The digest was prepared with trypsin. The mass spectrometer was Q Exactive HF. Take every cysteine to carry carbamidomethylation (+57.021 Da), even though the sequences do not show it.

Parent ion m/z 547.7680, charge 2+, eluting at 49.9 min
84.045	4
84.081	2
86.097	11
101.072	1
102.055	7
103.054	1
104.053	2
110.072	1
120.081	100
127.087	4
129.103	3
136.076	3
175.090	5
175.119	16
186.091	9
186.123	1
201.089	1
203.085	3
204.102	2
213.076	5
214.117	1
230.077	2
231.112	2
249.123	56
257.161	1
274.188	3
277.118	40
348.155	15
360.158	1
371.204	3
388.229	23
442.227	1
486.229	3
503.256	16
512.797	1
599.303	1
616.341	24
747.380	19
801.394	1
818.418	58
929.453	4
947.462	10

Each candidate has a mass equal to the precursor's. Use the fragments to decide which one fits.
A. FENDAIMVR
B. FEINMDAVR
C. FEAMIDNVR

C, peptide FEAMIDNVR. The counts of b and y ions that match are 5 for A, 5 for B and 10 for C.

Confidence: very strong
Marked peaks:
84.05	imm. E-H2O
86.10	imm. L/I
102.06	imm. E
104.05	imm. M
120.08	imm. F
175.09	AM-CO internal
175.12	y1
186.12	NV-CO internal
201.09	EA internal
203.09	AM internal
214.12	NV internal
230.08	DN internal
249.12	a2
257.16	y2-NH3
274.19	y2
277.12	b2
348.16	b3
360.16	MID internal
371.20	y3-NH3
388.23	y3
442.23	IDNV internal
486.23	y4-NH3
503.26	y4
616.34	y5
747.38	y6
801.39	y7-NH3
818.42	y7
929.45	y8-H2O
947.46	y8